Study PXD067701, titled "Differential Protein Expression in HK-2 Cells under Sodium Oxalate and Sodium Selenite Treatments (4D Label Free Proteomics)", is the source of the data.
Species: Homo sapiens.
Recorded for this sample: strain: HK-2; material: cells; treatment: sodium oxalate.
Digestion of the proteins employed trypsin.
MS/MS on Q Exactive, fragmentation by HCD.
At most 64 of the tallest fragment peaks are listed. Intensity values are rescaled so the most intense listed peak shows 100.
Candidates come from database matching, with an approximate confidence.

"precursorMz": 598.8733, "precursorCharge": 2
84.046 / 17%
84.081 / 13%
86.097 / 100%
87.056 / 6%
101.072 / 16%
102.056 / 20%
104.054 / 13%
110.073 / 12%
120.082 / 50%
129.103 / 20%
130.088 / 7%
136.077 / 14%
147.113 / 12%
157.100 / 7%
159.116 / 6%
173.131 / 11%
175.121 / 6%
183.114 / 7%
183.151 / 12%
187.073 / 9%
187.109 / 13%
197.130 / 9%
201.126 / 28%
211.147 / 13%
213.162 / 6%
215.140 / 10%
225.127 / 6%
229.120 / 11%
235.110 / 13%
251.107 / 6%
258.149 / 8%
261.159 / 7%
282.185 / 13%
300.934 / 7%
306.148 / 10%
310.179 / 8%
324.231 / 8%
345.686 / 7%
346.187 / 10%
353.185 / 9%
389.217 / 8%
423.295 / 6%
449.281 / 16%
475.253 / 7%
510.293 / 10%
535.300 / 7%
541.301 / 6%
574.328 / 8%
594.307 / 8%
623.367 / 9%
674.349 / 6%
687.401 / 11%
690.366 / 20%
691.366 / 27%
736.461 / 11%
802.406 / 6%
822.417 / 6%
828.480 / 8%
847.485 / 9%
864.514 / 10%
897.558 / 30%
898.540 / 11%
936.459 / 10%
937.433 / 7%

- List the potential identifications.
  LSVPLLVVDNK (confidence 99%)

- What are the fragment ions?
  84.081: imm. K-NH3, 86.097: imm. L/I, 87.056: imm. N, 129.103: y1-H2O, 130.088: y1-NH3, 147.113: y1, 173.131: a2, 183.114: b2-H2O, 201.126: b2, 261.159: y2, 282.185: b3-H2O, 324.231: PLL internal, 449.281: y8^2, 475.253: y4, 574.328: y5, 687.401: y6, 897.558: y8

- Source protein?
  Coatomer subunit alpha (COPA, P53621), residues 1034 to 1044.